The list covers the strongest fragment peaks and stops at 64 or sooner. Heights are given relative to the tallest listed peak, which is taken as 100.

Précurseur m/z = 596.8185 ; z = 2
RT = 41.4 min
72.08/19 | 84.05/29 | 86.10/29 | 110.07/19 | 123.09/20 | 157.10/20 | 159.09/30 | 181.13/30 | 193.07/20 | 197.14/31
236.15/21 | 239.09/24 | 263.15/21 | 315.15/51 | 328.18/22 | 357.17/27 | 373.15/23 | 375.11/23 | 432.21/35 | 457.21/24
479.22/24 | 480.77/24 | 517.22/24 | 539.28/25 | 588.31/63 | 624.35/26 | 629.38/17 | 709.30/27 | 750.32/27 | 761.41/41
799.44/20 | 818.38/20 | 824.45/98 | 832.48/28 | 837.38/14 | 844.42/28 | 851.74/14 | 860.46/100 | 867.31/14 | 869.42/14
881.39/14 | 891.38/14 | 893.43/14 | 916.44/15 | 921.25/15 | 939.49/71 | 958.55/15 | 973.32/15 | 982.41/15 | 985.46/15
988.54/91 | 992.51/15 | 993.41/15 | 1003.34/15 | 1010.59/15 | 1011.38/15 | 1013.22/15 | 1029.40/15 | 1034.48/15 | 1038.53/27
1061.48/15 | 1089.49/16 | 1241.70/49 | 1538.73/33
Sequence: GPVDVRHVQW, probability 99%
Mods: none | Theoretical neutral mass: 1191.6149 Da | Error: +6.3 ppm | Cleavages seen: 7 of 9 | Protein match: Tubulin epsilon and delta complex protein 1 (TEDC1, Q86SX3) | Residues: 161-170 | Protein's organism: Homo sapiens | Measured neutral mass: 1191.622 Da | Order not fixed by the main ion series: G1-P2, V5-R6
Fragment annotation:
b(8): 860.46
y(6): 824.45
b(9): 988.54
y(7): 939.49
precursor-17^2: 588.31
b(7): 761.41
W immonium: 159.09
a(8): 832.48
y(8): 1038.53
b(6): 624.35
H immonium: 110.07
V immonium: 72.08

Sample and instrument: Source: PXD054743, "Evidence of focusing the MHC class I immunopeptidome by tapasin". Material from Homo sapiens was analysed. Sample conditions: strain: LCL 721.220; material: B-lymphoblast cell line; genotype: HLA-B*44:05 with tapasin; extract: MHC class I immunoaffinity purified peptides, acid eluted; fraction: 6. No enzymatic digestion preceded the measurement of these peptides. Tandem mass spectra were obtained on TripleTOF 5600.